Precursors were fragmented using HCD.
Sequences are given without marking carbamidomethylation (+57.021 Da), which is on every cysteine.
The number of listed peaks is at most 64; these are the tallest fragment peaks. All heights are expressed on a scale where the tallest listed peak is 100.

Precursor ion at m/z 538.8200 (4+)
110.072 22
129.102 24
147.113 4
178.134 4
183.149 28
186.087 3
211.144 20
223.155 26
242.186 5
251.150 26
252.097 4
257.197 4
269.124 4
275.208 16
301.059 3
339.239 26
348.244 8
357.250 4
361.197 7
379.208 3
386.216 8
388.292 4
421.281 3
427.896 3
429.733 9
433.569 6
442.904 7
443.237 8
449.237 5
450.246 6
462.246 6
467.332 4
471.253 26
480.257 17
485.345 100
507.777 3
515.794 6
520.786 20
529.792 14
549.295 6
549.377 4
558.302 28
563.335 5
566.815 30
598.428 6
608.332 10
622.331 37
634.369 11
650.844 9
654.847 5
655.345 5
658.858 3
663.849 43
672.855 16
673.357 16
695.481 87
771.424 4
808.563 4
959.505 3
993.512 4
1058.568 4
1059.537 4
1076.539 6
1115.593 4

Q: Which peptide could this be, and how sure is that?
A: HIQALAHSTVGQTLPIPLKK - confident

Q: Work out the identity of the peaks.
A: 147.113 y1; 275.208 y2; 388.292 y3; 485.345 y4; 598.428 y5; 695.481 y6; 348.244 y6²⁺; 808.563 y7; 251.150 b2; 379.208 b3; 450.246 b4; 563.335 b5; 634.369 b6; 771.424 b7; 386.216 b7²⁺; 429.733 b8²⁺; 959.505 b9; 480.257 b9²⁺; 1058.568 b10; 529.792 b10²⁺; 1115.593 b11; 558.302 b11²⁺; 622.331 b12²⁺; 672.855 b13²⁺; 129.102 y1-H2O; 257.197 y2-H2O; 467.332 y4-H2O; 361.197 b3-H2O; 471.253 b9-H2O²⁺; 520.786 b10-H2O²⁺; 549.295 b11-H2O²⁺; 663.849 b13-H2O²⁺; 223.155 a2; 183.149 internal LP-CO; 186.087 internal GQ; 211.144 internal LP; 242.186 internal LK; 339.239 internal PLK; 421.281 internal LPIP; 549.377 internal PIPLK; 110.072 immonium H; 673.357 b13²⁺ 13C

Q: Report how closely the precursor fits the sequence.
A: m/z calculated: 538.8205. Resulting error: -0.9 ppm.

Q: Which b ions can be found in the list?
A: b2, b3, b4, b5, b6, b7, b8, b9, b10, b11, b12 and b13.

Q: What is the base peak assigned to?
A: The ion observed at m/z 485.345 is y4. It represents the last 4 residues (PLKK), charge 1+.

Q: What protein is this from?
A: Glucokinase regulatory protein (GCKR, Q14397), residues 432 to 451.